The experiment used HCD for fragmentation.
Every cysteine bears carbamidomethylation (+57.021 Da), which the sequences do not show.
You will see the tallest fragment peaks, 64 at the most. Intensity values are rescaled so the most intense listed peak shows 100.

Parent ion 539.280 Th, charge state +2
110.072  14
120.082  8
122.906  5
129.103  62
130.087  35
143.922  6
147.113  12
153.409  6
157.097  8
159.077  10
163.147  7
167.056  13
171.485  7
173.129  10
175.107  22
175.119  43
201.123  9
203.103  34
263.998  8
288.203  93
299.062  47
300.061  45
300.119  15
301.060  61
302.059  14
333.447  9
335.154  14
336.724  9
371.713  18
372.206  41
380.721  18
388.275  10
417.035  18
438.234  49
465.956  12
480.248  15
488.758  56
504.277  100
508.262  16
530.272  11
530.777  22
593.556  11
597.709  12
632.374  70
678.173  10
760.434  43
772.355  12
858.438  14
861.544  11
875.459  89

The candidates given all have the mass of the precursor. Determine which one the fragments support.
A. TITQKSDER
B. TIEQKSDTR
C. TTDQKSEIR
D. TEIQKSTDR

The answer is TTDQKSEIR, option C.

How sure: 99%
Fragment ions: 175.119 is y(1), 288.203 is y(2), 504.277 is y(4), 632.374 is y(5), 760.434 is y(6), 380.721 is y(6)^2, 875.459 is y(7), 438.234 is y(7)^2, 488.758 is y(8)^2, 203.103 is b(2), 371.713 is y(6)-H2O^2, 372.206 is y(6)-NH3^2, 858.438 is y(7)-NH3, 480.248 is y(8)-NH3^2, 300.119 is b(3)-H2O, 772.355 is b(7)-H2O, 175.107 is a(2), 530.272 is p-H2O^2